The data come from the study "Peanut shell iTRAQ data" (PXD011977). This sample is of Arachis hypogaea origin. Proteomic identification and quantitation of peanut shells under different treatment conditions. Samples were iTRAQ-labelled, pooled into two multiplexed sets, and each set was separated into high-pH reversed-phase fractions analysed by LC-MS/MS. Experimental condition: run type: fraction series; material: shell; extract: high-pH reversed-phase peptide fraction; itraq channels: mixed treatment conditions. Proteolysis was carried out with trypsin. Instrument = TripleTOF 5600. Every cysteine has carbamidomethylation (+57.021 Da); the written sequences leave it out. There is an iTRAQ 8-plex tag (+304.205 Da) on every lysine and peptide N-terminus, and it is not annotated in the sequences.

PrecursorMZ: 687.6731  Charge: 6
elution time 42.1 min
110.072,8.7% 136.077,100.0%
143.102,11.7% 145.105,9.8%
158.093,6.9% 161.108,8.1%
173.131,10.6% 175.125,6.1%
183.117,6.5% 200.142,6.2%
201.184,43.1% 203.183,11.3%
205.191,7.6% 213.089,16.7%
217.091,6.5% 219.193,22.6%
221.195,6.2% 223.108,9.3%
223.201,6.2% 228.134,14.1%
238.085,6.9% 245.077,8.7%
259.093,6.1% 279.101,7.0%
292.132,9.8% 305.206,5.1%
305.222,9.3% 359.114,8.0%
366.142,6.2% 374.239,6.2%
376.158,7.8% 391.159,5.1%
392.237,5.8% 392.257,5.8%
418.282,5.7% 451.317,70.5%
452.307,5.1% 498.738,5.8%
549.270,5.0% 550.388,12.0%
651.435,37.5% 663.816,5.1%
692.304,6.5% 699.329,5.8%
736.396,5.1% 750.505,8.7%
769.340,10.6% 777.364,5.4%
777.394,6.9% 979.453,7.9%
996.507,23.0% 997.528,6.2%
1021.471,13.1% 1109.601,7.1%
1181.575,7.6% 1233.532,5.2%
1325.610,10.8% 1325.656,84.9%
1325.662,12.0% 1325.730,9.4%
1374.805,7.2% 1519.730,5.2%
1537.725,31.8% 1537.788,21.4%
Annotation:
ion	m/z
y1	451.317
y2	550.388
y3	651.435
y4	750.505
b6	996.507
b7	1109.601
b9	1325.662
b11	1537.725
b11-H2O	1519.730
Imm-Y	136.077
Best hit: SFGREDITDPDYQNASYVFYDENLNLVTVK, probable
Modified residues: only the fixed ones; Error: -14.0 ppm; Matched intensity: 36%; Cleavages seen: 8 of 29; Neutral mass: 4119.995 Da